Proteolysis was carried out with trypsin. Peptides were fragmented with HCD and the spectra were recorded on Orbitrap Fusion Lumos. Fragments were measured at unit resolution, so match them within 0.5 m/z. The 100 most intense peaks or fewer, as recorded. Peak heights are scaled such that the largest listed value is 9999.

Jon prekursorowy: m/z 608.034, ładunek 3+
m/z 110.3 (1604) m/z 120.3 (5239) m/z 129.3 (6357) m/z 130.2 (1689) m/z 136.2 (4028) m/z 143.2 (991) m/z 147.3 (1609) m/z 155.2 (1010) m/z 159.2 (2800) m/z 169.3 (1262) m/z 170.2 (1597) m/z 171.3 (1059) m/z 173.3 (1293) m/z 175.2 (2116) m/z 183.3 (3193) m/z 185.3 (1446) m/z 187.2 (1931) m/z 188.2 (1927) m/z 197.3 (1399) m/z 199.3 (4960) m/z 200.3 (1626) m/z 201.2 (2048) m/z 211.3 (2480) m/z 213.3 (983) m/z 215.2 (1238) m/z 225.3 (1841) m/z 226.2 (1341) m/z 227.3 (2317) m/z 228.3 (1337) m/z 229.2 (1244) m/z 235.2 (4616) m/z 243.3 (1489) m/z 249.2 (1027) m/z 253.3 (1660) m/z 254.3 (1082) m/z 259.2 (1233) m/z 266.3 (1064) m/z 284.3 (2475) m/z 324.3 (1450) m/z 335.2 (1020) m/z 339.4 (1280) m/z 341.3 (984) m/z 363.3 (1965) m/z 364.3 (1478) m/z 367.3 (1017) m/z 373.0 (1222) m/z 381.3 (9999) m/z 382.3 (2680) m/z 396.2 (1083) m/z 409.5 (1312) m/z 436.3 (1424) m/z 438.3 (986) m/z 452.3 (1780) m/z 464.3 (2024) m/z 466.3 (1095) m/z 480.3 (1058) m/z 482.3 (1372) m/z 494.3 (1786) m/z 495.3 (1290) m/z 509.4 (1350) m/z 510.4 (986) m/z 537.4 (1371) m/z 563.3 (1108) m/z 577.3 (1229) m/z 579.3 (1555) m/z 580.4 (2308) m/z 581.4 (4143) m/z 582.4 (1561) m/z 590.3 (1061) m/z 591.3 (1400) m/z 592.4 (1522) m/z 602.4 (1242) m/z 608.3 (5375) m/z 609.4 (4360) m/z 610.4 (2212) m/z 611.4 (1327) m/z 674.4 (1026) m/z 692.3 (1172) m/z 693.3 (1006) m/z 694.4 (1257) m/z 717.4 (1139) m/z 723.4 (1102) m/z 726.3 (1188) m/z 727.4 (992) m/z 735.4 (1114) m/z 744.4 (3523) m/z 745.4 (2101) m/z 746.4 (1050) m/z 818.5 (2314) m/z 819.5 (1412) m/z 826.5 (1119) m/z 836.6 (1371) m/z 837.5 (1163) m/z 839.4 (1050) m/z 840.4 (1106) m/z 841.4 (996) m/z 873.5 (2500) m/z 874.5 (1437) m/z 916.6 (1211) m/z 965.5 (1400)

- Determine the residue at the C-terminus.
  K, that is, lysine.

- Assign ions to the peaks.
  284.3 y2
381.3 y3
494.3 y4
581.4 y5
744.4 y6
873.5 y7
227.3 b2
452.3 b4
836.6 b8
266.3 y2-H2O
563.3 y5-H2O
199.3 a2
363.3 y3-H2O or y9^3
136.2 imm(Y)
382.3 y3+i
582.4 y5+i
745.4 y6+i
874.5 y7+i

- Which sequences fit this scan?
  LIKPLLGTLEYSLPHK [0.99]

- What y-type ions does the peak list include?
  y2, y3, y4, y5, y6 and y7.

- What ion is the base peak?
  At m/z 381.3: y3, corresponding to the last 3 residues (PHK), charge 1+.

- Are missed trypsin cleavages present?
  There are none.